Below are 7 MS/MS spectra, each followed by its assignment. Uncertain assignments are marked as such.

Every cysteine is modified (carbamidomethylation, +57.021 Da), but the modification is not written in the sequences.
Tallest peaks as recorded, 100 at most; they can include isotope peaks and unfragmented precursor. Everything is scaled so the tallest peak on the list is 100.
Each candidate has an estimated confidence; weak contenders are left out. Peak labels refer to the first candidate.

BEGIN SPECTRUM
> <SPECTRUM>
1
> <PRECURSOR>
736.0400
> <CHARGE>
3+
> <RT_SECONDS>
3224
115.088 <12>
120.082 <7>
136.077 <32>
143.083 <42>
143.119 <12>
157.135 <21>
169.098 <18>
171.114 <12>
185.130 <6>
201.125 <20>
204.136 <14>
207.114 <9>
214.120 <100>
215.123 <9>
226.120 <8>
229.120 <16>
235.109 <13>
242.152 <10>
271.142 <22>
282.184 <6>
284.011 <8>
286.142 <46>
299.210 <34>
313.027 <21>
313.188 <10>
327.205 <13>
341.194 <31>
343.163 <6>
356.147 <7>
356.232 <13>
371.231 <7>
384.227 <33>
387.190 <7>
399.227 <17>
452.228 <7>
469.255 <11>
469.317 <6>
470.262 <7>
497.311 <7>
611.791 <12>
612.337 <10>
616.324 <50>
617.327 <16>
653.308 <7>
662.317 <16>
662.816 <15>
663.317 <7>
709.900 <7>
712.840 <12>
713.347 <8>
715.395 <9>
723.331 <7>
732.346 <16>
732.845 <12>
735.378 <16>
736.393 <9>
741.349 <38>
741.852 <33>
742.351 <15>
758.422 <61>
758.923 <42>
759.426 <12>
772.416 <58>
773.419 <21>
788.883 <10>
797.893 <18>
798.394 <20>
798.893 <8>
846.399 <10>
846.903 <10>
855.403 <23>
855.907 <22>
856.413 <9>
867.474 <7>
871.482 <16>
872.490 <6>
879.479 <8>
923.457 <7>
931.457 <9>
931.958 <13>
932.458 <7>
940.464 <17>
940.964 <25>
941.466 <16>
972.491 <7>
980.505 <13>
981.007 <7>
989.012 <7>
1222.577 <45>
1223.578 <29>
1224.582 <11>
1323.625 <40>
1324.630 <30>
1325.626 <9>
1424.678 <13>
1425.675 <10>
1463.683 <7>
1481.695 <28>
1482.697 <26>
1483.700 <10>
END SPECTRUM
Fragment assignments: int(GID) = 286.142, a4 = 299.210, b4 = 327.205, a5 = 356.232, b5 = 384.227, int(DLGT) = 387.190, int(GIDL) = 399.227, a6 = 469.317, b6 = 497.311, y11++ = 611.791, b7 = 612.337, y12-H2O++ = 653.308, y12++ = 662.317, y12++ M+1 = 662.816, y12++ M+2 = 663.317, y13++ = 712.840, y13++ M+1 = 713.347, y14-H2O++ = 732.346, y14-H2O++ M+1 = 732.845, y14++ = 741.349, y14++ M+1 = 741.852, y14++ M+2 = 742.351, y15-H2O++ = 788.883, y15++ = 797.893, y15++ M+1 = 798.394, y15++ M+2 = 798.893, y16-H2O++ = 846.399, y16-H2O++ M+1 = 846.903, y16++ = 855.403, y16++ M+1 = 855.907, y16++ M+2 = 856.413, y18-H2O++ = 931.457, y18-NH3++ = 931.958, y18-NH3++ M+1 = 932.458, y18++ = 940.464, y18++ M+1 = 940.964, y18++ M+2 = 941.466, y11 = 1222.577, y11 M+1 = 1223.578, y11 M+2 = 1224.582, y12 = 1323.625, y12 M+1 = 1324.630, y12 M+2 = 1325.626, y13 = 1424.678, y13 M+1 = 1425.675, y14-H2O = 1463.683, y14 = 1481.695, y14 M+1 = 1482.697, y14 M+2 = 1483.700
Peptide call: GAVVGIDLGTTNSCVAVMEGKQ (confidence 90%)
Chemical formula: C91H156N26O33S2
Calculated monoisotopic mass: 2205.0770 Da
Order not shown by the fragments: G1-V4, N12-Q22

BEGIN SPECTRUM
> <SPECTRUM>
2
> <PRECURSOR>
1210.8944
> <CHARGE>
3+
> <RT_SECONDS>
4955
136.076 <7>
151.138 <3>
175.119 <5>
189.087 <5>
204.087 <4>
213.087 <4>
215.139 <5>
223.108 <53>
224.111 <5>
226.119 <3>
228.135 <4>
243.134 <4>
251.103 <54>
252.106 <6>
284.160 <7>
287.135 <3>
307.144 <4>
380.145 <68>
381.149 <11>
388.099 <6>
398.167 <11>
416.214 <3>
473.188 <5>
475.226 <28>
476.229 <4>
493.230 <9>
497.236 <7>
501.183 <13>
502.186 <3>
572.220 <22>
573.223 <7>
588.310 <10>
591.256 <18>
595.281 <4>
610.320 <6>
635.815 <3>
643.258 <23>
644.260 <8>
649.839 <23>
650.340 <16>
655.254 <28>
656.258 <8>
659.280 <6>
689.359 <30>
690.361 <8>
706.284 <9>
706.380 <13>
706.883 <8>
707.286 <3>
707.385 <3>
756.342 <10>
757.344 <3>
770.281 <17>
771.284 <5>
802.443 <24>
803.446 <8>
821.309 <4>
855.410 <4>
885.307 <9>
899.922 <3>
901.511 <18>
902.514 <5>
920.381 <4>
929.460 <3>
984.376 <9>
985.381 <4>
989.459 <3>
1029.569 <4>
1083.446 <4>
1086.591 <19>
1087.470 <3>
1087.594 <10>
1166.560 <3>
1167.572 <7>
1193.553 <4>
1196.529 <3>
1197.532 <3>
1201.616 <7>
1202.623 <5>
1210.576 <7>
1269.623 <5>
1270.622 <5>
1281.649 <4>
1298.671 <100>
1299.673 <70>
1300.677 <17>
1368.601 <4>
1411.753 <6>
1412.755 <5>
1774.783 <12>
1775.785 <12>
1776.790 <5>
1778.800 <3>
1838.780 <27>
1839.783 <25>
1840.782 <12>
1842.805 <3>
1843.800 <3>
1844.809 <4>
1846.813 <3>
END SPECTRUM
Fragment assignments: immonium Y = 136.076, y1 = 175.119, y2-NH3 = 287.135, int(SYE) = 380.145, int(SYE) M+1 = 381.149, int(PDGQ) = 398.167, y4 = 475.226, y4 M+1 = 476.229, int(SYEL) = 493.230, int(PDGQV) = 497.236, y5 = 588.310, int(PDGQVI) = 610.320, y12++ = 649.839, y12++ M+1 = 650.340, y6 = 689.359, y6 M+1 = 690.361, y13++ = 706.380, y13++ M+1 = 706.883, y13++ M+2 = 707.385, y7 = 802.443, y7 M+1 = 803.446, y8 = 901.511, y8 M+1 = 902.514, y9 = 1029.569, y10 = 1086.591, y10 M+1 = 1087.594, y11 = 1201.616, y11 M+1 = 1202.623, y12-NH3 = 1281.649, y12 = 1298.671, y12 M+1 = 1299.673, y12 M+2 = 1300.677, y13 = 1411.753, y13 M+1 = 1412.755
Peptide call: (ac)-DFENEMATAASSSSLEKSYELPDGQVITIGNER (confidence 90%)
Chemical formula: C153H240N40O60S
Calculated monoisotopic mass: 3629.6679 Da
Order not shown by the fragments: D1-E20, G30-E32

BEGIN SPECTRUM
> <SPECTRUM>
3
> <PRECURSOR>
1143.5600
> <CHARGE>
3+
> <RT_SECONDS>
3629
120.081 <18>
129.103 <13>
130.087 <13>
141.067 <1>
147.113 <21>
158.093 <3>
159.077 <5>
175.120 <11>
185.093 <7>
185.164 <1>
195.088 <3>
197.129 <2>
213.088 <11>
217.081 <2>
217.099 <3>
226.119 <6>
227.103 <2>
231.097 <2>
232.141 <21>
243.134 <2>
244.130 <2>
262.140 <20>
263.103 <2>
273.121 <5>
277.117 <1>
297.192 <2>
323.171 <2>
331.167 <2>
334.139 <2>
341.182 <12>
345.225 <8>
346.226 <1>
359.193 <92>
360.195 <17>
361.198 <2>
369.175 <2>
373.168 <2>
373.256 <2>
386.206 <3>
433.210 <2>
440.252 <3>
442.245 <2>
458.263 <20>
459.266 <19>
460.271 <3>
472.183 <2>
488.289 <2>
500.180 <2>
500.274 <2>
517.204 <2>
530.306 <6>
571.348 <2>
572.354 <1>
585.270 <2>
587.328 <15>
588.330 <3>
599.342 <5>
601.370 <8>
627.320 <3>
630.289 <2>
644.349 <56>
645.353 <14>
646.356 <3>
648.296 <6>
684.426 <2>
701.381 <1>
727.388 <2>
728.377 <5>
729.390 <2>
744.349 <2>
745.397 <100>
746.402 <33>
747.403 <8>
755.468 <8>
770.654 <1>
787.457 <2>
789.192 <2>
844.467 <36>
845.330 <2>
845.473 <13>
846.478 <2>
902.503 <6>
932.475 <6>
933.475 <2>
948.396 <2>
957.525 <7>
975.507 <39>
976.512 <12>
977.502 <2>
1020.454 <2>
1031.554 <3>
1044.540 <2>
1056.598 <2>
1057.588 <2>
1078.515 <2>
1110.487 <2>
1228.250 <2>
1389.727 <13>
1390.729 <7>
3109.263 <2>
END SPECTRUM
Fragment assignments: immonium F = 120.081, int(TG-H2O) = 141.067, y1-NH3 = 158.093, int(TG) = 159.077, y1 = 175.120, int(ET-H2O) = 213.088, int(TD) = 217.081, int(ET) = 231.097, y2 = 232.141, int(LE) = 243.134, int(DF) = 263.103, y3 = 345.225, y3 M+1 = 346.226, y4-NH3 = 442.245, int(KITD) = 458.263, y5 = 530.306, y6 = 587.328, y6 M+1 = 588.330, y7-NH3 = 627.320, y7 = 644.349, y7 M+1 = 645.353, y7 M+2 = 646.356, y8-H2O = 727.388, y8-NH3 = 728.377, y8 = 745.397, y8 M+1 = 746.402, y8 M+2 = 747.403, y9 = 844.467, y9 M+1 = 845.473, y9 M+2 = 846.478, y10 = 975.507, y10 M+1 = 976.512
Peptide call: (carb)-QIDLETGKITDFIKFDTGN(deam)LCMVTGGANLGR (confidence 45%) or (carb)-QIDLETGKITDFIKFDTGNLCMVTGGANLGR isolated at M+1 (confidence 30%) or (carb)-Q(deam)IDLETGKITDFIKFDTGNLCMVTGGANLGR (confidence 15%)

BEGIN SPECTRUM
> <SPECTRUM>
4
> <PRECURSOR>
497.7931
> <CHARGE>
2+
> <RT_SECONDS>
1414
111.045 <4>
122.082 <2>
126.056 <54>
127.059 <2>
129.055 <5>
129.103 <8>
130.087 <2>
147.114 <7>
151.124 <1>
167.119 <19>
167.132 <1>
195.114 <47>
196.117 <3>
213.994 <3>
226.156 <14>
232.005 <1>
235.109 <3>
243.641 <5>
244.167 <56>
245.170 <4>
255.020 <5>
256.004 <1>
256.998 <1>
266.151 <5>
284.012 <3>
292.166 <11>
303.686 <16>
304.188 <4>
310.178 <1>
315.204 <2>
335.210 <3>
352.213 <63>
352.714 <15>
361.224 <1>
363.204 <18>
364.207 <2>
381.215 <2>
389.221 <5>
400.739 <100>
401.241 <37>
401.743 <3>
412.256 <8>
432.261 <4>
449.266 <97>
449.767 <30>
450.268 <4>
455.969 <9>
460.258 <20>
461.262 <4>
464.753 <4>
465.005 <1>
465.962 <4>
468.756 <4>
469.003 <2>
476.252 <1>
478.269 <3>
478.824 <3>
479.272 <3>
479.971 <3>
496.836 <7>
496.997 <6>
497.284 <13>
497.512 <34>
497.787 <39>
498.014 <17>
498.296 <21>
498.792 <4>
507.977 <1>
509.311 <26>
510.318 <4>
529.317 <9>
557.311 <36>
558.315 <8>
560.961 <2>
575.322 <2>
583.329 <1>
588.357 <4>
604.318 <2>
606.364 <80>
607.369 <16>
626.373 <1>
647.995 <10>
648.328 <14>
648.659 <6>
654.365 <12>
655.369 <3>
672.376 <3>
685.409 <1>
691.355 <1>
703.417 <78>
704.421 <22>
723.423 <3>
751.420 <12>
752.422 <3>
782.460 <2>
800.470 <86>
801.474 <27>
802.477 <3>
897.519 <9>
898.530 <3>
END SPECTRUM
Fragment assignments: y1-H2O = 129.103, y1-NH3 = 130.087, y1 = 147.114, a2 = 167.119, b2 = 195.114, b2 M+1 = 196.117, y2-H2O = 226.156, y2 = 244.167, y2 M+1 = 245.170, int(PPA) = 266.151, b3 = 292.166, y6++ = 303.686, y6++ M+1 = 304.188, y3 = 315.204, y7++ = 352.213, y7++ M+1 = 352.714, a4 = 361.224, int(PPPA) = 363.204, int(PPPA) M+1 = 364.207, b4 = 389.221, y8++ = 400.739, y8++ M+1 = 401.241, y8++ M+2 = 401.743, y4 = 412.256, y9++ = 449.266, y9++ M+1 = 449.767, y9++ M+2 = 450.268, int(PPPPA) = 460.258, int(PPPPA) M+1 = 461.262, y5 = 509.311, y5 M+1 = 510.318, int(PPPPPA) = 557.311, int(PPPPPA) M+1 = 558.315, b6 = 583.329, y6 = 606.364, y6 M+1 = 607.369, y7 = 703.417, y7 M+1 = 704.421, a8 = 723.423, b8 = 751.420, b8 M+1 = 752.422, y8 = 800.470, y8 M+1 = 801.474, y8 M+2 = 802.477, y9 = 897.519
Peptide call: PPPPPPPAPK (confidence 90%) or PPPPPPAPPK (confidence 10%)
The evidence is split between these peptides.
Chemical formula: C49H75N11O11
Calculated monoisotopic mass: 993.5648 Da
Order not shown by the fragments: none

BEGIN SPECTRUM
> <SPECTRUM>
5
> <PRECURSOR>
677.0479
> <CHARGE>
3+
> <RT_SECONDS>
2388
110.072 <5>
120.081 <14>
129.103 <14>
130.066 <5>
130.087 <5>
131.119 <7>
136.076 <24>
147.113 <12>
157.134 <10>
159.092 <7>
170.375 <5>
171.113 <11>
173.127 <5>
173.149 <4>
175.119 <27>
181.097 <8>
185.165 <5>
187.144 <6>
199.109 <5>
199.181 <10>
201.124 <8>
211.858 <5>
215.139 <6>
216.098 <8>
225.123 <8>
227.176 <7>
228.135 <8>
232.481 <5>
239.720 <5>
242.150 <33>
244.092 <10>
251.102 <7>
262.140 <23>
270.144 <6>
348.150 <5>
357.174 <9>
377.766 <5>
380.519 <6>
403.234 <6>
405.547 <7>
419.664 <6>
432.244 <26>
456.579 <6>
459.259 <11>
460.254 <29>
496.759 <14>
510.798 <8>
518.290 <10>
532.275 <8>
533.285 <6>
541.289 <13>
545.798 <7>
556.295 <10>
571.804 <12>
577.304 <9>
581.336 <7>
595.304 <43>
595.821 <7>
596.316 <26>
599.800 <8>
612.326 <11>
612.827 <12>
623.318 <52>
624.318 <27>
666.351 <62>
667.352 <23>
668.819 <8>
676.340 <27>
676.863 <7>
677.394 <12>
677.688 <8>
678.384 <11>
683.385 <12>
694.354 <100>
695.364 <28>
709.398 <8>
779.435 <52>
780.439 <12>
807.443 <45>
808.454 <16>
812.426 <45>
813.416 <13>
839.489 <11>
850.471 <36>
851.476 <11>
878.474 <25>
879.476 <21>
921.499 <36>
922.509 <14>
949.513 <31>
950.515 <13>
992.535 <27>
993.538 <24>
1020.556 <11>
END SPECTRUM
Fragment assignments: y1-H2O = 129.103, y1-NH3 = 130.087, immonium Y = 136.076, y1 = 147.113, a2 = 185.165, y2 = 262.140, int(PTA) = 270.144, y4 = 432.244, b9-NH3++ = 510.798, y5-H2O = 577.304, b11-H2O++ = 581.336, y5 = 595.304, y12++ = 595.821, y6 = 666.351, y6 M+1 = 667.352, b14-NH3++ = 709.398, y7 = 779.435, y7 M+1 = 780.439, b7 = 839.489, y8 = 850.471, y8 M+1 = 851.476, y9 = 921.499, y9 M+1 = 922.509, y10 = 992.535, y10 M+1 = 993.538, b9-NH3 = 1020.556
Peptide call: VLRIIN(deam)EPTAAAIAYGLDK (confidence 95%)
Chemical formula: C92H153N23O28
Calculated monoisotopic mass: 2028.1255 Da
Order not shown by the fragments: V1-E7, P8-T9, G16-L17

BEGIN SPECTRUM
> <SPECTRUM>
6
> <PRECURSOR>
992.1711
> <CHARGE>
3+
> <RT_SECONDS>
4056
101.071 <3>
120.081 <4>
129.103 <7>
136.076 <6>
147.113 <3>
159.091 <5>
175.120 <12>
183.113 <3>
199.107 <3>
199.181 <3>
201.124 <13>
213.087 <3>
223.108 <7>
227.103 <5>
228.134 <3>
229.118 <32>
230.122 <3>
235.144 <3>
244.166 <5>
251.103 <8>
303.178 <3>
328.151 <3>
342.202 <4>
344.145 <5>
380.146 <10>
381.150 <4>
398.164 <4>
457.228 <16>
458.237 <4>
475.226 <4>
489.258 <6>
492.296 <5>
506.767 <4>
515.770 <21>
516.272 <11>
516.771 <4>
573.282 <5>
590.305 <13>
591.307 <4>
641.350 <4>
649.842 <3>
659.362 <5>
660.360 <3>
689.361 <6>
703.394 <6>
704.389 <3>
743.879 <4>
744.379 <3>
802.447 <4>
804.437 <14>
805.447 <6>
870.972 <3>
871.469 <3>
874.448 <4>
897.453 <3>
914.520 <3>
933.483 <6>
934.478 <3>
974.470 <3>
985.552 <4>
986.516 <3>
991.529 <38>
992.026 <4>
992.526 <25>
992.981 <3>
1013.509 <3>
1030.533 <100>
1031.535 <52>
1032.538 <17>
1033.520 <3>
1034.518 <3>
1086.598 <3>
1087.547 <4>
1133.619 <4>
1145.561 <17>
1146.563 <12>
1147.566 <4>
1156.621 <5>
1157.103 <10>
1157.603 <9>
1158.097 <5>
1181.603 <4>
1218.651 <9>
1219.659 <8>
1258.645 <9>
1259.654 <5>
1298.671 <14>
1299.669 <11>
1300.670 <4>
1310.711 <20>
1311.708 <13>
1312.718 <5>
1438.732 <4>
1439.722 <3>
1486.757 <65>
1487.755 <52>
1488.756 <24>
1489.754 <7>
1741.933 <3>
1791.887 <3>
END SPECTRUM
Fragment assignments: immonium Q = 101.071, immonium F = 120.081, immonium W = 159.091, y1 = 175.120, int(PE-CO) = 199.107, int(LD-CO) = 201.124, int(DP) = 213.087, int(PE) = 227.103, int(IN) = 228.134, int(LD) = 229.118, int(LD) M+1 = 230.122, y2 = 303.178, int(PET) = 328.151, int(LDI) = 342.202, int(DID) = 344.145, int(LDID) = 457.228, y3 = 489.258, y8-H2O++ = 506.767, y8++ = 515.770, y8++ M+1 = 516.272, y8++ M+2 = 516.771, y9++ = 573.282, y4 = 590.305, y4 M+1 = 591.307, y5 = 703.394, y12++ = 743.879, y12++ M+1 = 744.379, y6 = 804.437, y6 M+1 = 805.447, y7 = 933.483, y8-NH3 = 1013.509, y8 = 1030.533, y8 M+1 = 1031.535, y8 M+2 = 1032.538, y9 = 1145.561, y9 M+1 = 1146.563, y9 M+2 = 1147.566, y10 = 1258.645, y10 M+1 = 1259.654, y12 = 1486.757, precursor++ = 1487.755
Peptide call: (ac)-TLTDEEINRFARLDIDPETITWQR (confidence 98%)
Chemical formula: C130H204N36O44
Calculated monoisotopic mass: 2973.4832 Da
Order not shown by the fragments: T1-R12, L13-D14

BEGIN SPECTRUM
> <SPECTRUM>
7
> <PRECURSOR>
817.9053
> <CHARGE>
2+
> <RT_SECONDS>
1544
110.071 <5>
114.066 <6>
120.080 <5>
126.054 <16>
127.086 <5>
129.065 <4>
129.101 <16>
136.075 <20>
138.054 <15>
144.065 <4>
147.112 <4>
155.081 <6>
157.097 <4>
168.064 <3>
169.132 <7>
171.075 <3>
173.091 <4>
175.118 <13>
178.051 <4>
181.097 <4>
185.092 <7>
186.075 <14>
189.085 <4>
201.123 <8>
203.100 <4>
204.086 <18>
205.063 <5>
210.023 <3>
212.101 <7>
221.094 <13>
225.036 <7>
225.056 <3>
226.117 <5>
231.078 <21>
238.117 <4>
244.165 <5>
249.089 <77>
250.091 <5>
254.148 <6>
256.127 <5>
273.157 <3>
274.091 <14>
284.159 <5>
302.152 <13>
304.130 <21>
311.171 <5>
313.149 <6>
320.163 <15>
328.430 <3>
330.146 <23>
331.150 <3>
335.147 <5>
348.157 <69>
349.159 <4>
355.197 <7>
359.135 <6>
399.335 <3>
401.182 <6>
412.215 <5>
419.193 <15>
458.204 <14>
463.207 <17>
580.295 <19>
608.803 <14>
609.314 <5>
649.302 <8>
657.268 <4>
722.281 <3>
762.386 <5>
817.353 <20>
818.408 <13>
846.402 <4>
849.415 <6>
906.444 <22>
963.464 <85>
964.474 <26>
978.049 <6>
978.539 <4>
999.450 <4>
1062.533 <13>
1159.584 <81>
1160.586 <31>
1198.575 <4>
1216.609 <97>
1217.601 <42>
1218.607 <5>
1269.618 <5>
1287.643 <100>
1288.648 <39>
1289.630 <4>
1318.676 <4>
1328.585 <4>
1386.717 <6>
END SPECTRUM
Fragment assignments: int(GP-CO) = 127.086, int(AG) = 129.065, int(VG-CO) = 129.101, int(GP) = 155.081, int(VG) = 157.097, y1 = 175.118, b2-CH4SO = 185.092, int(TV) = 201.123, a2 = 221.094, int(AGP) = 226.117, b2-H2O = 231.078, b2 = 249.089, b2 M+1 = 250.091, int(GPV) = 254.148, b3-CH4SO = 284.159, int(GPVG) = 311.171, a3 = 320.163, b3-H2O = 330.146, b3-H2O M+1 = 331.150, y2 = 335.147, b3 = 348.157, b3 M+1 = 349.159, b4-CH4SO = 355.197, b4-H2O = 401.182, b5-CH4SO = 412.215, b4 = 419.193, b5-H2O = 458.204, y3 = 463.207, y11++ = 580.295, y12++ = 608.803, y5 = 649.302, y6 = 762.386, y7 = 849.415, y8 = 906.444, y9 = 963.464, y9 M+1 = 964.474, y10 = 1062.533, y11 = 1159.584, y11 M+1 = 1160.586, y12 = 1216.609, y13-H2O = 1269.618, y13 = 1287.643, y13 M+1 = 1288.648, y14 = 1386.717
Peptide call: M(ox)TVAGPVGGSLSVQCR (confidence 99%)
Chemical formula: C66H115N21O23S2
Calculated monoisotopic mass: 1633.7916 Da
Order not shown by the fragments: M1-T2, S12-V13

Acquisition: The sample is from Homo sapiens. MS/MS fragmentation: HCD.